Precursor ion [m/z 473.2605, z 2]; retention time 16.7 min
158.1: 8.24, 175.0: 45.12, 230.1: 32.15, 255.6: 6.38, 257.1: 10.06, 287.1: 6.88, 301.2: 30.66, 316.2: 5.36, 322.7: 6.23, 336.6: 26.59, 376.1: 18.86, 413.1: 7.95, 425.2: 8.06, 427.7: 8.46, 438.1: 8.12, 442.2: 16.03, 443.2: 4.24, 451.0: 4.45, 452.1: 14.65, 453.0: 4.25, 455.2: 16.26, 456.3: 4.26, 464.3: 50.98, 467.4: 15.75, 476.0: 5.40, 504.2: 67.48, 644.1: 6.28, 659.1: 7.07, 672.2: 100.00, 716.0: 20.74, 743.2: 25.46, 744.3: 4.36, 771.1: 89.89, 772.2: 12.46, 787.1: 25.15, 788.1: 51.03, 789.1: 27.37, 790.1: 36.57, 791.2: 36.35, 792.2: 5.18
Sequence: (tmt)-GGC(cam)PAVR
Estimated probability: 98%
Molecular formula: C36[13C]4H69N12[15N]O11S
Calculated monoisotopic mass: 944.5065 Da
Error: -0.0 ppm
Explained intensity: 50%
Backbone bonds with an ion: 4 of 6
Organism: Mus musculus
Precursor neutral mass: 944.506 Da
Residues whose order the peaks leave open: G2-C3, P4-A5
Fragment annotation: 672.2 -> b5, 771.1 -> b6, 504.2 -> b3, 464.3 -> prec-H2O++, 175.0 -> y1, 442.2 -> y4, 772.2 -> b6 iso1, 257.1 -> y2-NH3, 158.1 -> y1-NH3, 425.2 -> y4-NH3, 659.1 -> y6, 287.1 -> b1, 476.0 -> a3, 316.2 -> a2, 443.2 -> y4 iso1

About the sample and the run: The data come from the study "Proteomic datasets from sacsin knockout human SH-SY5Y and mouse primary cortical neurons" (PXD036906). Sample from Mus musculus. Peptides were generated by digestion with trypsin. Fragment ions were generated by CID. Low-resolution MS/MS; allow 0.5 m/z on fragment masses.